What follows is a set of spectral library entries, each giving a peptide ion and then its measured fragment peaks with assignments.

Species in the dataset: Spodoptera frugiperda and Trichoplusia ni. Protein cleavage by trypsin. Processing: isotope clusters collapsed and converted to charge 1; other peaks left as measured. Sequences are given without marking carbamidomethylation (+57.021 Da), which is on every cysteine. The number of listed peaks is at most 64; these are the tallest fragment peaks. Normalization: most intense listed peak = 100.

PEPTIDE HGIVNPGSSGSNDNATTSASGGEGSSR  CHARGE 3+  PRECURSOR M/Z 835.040
(110.072, 24) H immonium / (158.092, 5) y1-NH3 / (159.077, 4) SA internal / (171.077, 6) / (173.092, 4) AT internal / (175.120, 12) y1 /
(185.092, 11) TT-H2O internal / (195.088, 41) b2 / (203.103, 4) TT internal / (214.118, 3) VN internal / (230.077, 6) ND internal / (242.114, 6) PGS internal /
(254.113, 4) / (262.149, 8) y2 / (272.123, 4) / (280.177, 7) a3 / (290.161, 14) b3-H2O / (308.172, 42) b3 /
(349.182, 6) y3 / (379.245, 8) a4 / (406.205, 30) y4 / (407.243, 46) b4 / (476.262, 5) / (493.288, 8) a5 /
(504.257, 9) b5-NH3 / (521.283, 100) b5 / (535.248, 6) y5 / (592.268, 18) y6 / (649.290, 49) y7 / (675.357, 16) b7 /
(702.269, 10) / (704.316, 19) b15++ / (736.322, 76) y8 / (744.378, 6) b8-H2O / (762.389, 15) b8 / (799.285, 5) /
(807.359, 40) y9 / (816.308, 10) / (831.412, 5) b9-H2O / (849.422, 7) b9 / (876.378, 6) y10-H2O / (887.349, 7) /
(888.433, 4) b10-H2O / (894.391, 53) y10 / (906.445, 5) b10 / (970.376, 4) / (975.465, 4) b11-H2O / (977.427, 6) y11-H2O /
(993.476, 5) b11 / (995.438, 44) y11 / (1060.467, 8) / (1078.477, 4) y12-H2O / (1096.486, 36) y12 / (1107.518, 4) b12 /
(1167.522, 8) y13 / (1204.532, 6) b13-H2O / (1222.546, 13) b13 / (1281.567, 5) y14 / (1319.567, 6) b14-NH3 / (1336.586, 8) b14 /
(1372.587, 4) / (1390.606, 9) b15-NH3 / (1407.625, 7) b15 / (1491.652, 4) b16-NH3
Certainty: 99%

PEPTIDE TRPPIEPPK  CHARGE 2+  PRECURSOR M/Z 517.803
(110.072, 82) / (115.087, 15) / (120.081, 29) / (126.055, 4) / (129.103, 37) y1-H2O / (130.087, 20) y1-NH3 /
(133.043, 4) / (136.076, 5) / (138.066, 3) / (147.113, 25) y1 / (166.098, 4) / (175.119, 15) /
(195.088, 4) / (195.113, 5) PP internal / (198.124, 4) / (199.108, 6) EP-CO internal / (209.093, 3) EP-H2O internal / (212.103, 3) /
(212.637, 8) / (213.122, 3) / (226.119, 12) / (226.155, 12) y2-H2O / (226.635, 5) b4++ / (227.103, 7) EP internal /
(239.114, 9) / (241.130, 27) b2-NH3 / (244.166, 49) y2 / (258.157, 21) b2 / (262.141, 13) / (272.172, 5) /
(283.141, 4) / (290.145, 9) / (303.214, 4) / (319.111, 4) / (323.208, 7) y3-H2O / (341.219, 76) y3 /
(342.131, 8) / (345.156, 6) / (358.210, 4) / (373.152, 4) / (437.240, 15) PPIE internal / (457.256, 4) /
(459.232, 5) / (470.207, 4) / (488.236, 16) / (502.224, 6) / (534.295, 3) PPIEP internal / (537.352, 18) a5 /
(541.198, 4) / (559.251, 9) / (565.347, 19) b5 / (571.294, 3) / (666.395, 32) a6 / (682.342, 4) /
(694.389, 100) b6 / (699.391, 4) / (700.394, 13) / (777.451, 12) y7 / (791.443, 12) b7 / (815.429, 4) /
(906.510, 4) / (929.461, 5) / (973.462, 4) / (1061.505, 5)
Certainty: 99%

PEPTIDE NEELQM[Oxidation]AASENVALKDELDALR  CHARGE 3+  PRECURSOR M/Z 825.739
(119.082, 13) / (120.081, 55) / (127.087, 19) / (129.102, 27) / (130.087, 10) / (136.076, 10) /
(145.097, 11) / (147.113, 17) / (155.082, 21) / (171.149, 12) / (173.092, 12) / (174.055, 20) /
(175.119, 17) y1 / (185.092, 11) / (199.072, 14) / (199.144, 17) / (201.123, 10) / (216.098, 33) a2 /
(217.134, 15) / (224.103, 10) / (226.082, 20) b2-H2O / (233.165, 66) / (242.114, 22) / (242.150, 10) /
(244.093, 70) b2 / (245.129, 18) / (261.160, 16) / (319.160, 14) / (320.124, 48) / (330.115, 15) /
(333.176, 10) / (344.198, 17) / (356.109, 10) b3-NH3 / (359.240, 36) y3 / (373.135, 55) b3 / (419.193, 21) /
(423.226, 13) / (450.201, 15) / (474.272, 11) y4 / (486.225, 10) b4 / (578.258, 12) / (706.318, 18) /
(716.397, 18) y6 / (805.387, 42) / (831.422, 34) y7 / (904.454, 30) / (959.516, 43) y8 / (1016.472, 10) /
(1051.528, 19) / (1072.596, 31) y9 / (1143.639, 52) y10 / (1148.578, 100) / (1179.568, 19) / (1235.608, 16) /
(1356.748, 20) y12 / (1389.684, 29) / (1445.727, 17) / (1572.825, 33) y14 / (1643.859, 31) y15 / (1714.897, 36) y16 /
(1797.934, 20) y17-CH4SO / (1861.932, 18) y17 / (1907.974, 24) / (1971.967, 16) y18-H2O
Certainty: 99%

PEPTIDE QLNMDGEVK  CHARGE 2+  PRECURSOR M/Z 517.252
(110.072, 25) / (120.081, 13) / (129.066, 18) / (129.102, 84) y1-H2O / (130.086, 56) y1-NH3 / (136.076, 27) /
(141.066, 16) / (147.113, 88) y1 / (158.092, 7) / (169.134, 10) / (170.092, 10) / (171.149, 12) /
(174.066, 49) / (175.119, 44) / (183.055, 8) / (185.035, 7) / (187.071, 13) GE internal / (187.144, 16) /
(195.077, 6) / (196.144, 46) / (197.128, 100) / (201.123, 7) / (214.155, 47) a2 / (215.139, 13) /
(218.096, 11) NM-CO internal / (218.150, 7) / (224.139, 25) b2-H2O / (225.123, 21) b2-NH3 / (226.118, 6) / (228.135, 6) LN internal /
(228.170, 8) y2-H2O / (229.064, 6) / (242.150, 8) b2 / (246.091, 12) NM internal / (246.181, 64) y2 / (258.144, 9) /
(267.115, 20) / (294.145, 8) / (302.099, 27) DGE internal / (338.182, 12) b3-H2O / (339.166, 54) b3-NH3 / (357.212, 8) y3-H2O /
(401.167, 6) DGEV internal / (411.246, 6) / (432.245, 48) y4 / (433.138, 7) MDGE internal / (547.178, 10) / (547.270, 42) y5 /
(584.250, 13) b5-H2O / (585.317, 9) / (611.364, 6) / (641.268, 12) b6-H2O / (678.311, 24) y6 / (732.380, 15) /
(742.317, 10) / (758.301, 6) / (770.311, 37) b7-H2O / (775.328, 15) y7-NH3 / (792.355, 34) y7 / (814.398, 6) /
(819.385, 9) / (905.436, 6) y8 / (1015.488, 23) / (1031.581, 23)
Certainty: 99%

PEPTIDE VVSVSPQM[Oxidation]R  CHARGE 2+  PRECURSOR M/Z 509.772
(110.072, 31) / (120.081, 8) / (129.102, 19) / (130.087, 20) / (136.076, 28) / (141.102, 4) /
(143.118, 17) / (147.113, 12) / (157.097, 6) / (157.134, 8) / (158.092, 3) y1-NH3 / (159.077, 3) /
(159.113, 21) / (169.097, 4) / (169.134, 4) / (171.114, 5) / (171.149, 100) a2 / (175.107, 8) /
(175.120, 18) y1 / (185.092, 24) / (185.128, 4) / (187.108, 15) / (199.144, 37) b2 / (203.103, 7) /
(207.113, 18) / (212.103, 4) / (223.108, 3) / (223.156, 4) / (226.119, 5) / (235.107, 6) /
(240.135, 3) / (244.166, 3) / (246.156, 57) / (251.151, 8) / (256.129, 23) / (268.166, 22) b3-H2O /
(274.140, 17) y4++ / (286.177, 10) b3 / (348.188, 3) / (361.183, 4) / (431.238, 4) / (432.222, 7) /
(466.239, 7) / (483.269, 19) y4-CH4SO / (485.247, 4) / (534.271, 6) / (547.266, 16) y4 / (561.263, 5) /
(570.300, 35) y5-CH4SO / (632.299, 17) / (634.298, 31) y5 / (643.317, 17) / (669.369, 11) y6-CH4SO / (671.329, 8) /
(671.334, 10) / (733.366, 6) y6 / (741.372, 9) / (745.384, 7) / (756.400, 96) y7-CH4SO / (784.418, 5) /
(816.421, 8) / (818.401, 4) / (820.398, 32) y7 / (855.469, 6) y8-CH4SO
Certainty: 99%